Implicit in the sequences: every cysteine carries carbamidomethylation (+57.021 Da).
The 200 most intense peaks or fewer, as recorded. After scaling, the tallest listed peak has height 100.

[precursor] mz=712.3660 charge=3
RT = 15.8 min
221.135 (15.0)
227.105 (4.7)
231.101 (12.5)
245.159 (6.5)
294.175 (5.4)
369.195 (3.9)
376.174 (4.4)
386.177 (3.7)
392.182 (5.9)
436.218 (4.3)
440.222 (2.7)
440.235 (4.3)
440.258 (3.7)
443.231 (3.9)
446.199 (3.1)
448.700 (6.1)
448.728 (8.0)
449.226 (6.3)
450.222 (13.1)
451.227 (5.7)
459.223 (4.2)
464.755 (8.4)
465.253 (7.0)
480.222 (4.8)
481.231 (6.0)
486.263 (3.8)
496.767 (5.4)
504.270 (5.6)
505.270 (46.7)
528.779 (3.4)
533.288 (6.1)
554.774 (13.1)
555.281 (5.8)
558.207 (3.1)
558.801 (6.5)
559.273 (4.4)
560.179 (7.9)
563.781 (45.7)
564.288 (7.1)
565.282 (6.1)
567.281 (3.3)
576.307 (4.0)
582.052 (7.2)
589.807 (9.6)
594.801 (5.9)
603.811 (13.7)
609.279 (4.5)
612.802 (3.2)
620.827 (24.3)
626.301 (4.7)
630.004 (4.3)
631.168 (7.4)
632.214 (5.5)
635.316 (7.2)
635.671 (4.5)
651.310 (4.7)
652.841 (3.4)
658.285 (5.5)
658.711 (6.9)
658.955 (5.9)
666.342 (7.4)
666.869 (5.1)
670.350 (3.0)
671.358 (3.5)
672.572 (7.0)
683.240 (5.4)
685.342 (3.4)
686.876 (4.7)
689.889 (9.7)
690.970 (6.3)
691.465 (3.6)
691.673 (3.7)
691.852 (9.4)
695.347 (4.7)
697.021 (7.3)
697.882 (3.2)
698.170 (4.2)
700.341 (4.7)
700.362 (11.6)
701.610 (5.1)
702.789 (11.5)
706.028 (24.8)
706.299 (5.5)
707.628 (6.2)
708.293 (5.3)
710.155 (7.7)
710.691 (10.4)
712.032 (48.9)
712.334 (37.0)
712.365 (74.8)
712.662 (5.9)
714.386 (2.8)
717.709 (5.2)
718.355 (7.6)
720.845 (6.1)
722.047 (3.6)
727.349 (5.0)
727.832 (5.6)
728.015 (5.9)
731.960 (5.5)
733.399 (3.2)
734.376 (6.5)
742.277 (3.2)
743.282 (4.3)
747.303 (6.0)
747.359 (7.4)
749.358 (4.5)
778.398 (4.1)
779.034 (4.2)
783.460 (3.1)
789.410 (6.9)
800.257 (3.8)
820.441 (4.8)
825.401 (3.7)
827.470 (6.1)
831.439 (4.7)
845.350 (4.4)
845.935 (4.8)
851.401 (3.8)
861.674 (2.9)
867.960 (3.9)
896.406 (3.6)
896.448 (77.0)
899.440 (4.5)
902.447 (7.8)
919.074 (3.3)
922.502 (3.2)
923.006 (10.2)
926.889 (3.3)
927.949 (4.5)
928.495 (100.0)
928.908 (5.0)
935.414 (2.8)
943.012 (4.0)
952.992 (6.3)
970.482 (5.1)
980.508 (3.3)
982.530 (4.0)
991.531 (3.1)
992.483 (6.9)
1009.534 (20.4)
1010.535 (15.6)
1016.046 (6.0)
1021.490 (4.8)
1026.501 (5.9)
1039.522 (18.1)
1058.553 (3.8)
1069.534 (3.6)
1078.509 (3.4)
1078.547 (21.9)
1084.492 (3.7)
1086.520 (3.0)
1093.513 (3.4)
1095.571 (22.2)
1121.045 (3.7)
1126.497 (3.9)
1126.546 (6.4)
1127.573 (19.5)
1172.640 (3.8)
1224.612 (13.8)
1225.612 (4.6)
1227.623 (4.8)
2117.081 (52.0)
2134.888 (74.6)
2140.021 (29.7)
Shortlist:
1) TEVRPSPELSQ(-17.03)PIDVEVEK, probability 40%
2) something else, probability 60%
Annotated peaks: 231.10 = b2, 440.22 = b8-NH3++, 440.26 = int. VRPS, 448.73 = b8++, 449.23 = b8++ isotope, 464.76 = y8++, 465.25 = y8++ isotope, 486.26 = b4, 504.27 = y4, 505.27 = b9++, 554.77 = y10-H2O++, 555.28 = y10-H2O++ isotope, 563.78 = y10++, 564.29 = y10++ isotope, 635.67 = y17+++, 670.35 = b6, 700.34 = y6-H2O, 700.36 = b13-H2O++, 712.37 = precursor+++, 718.36 = y6, 825.40 = y15++, 831.44 = y7, 896.45 = b8, 928.50 = y8, 952.99 = y17++, 991.53 = b9-H2O, 1009.53 = b9, 1010.54 = b9 isotope, 1039.52 = y9, 1078.55 = b10-H2O, 1126.55 = y10

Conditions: Species: Akkermansia muciniphila ATCC BAA-835. Sample details: strain: ATCC BAA-835; treatment: monoculture; medium: BHI base medium; material: cell pellet; time: 24 h. Cleaved with trypsin. Data acquired on timsTOF Pro.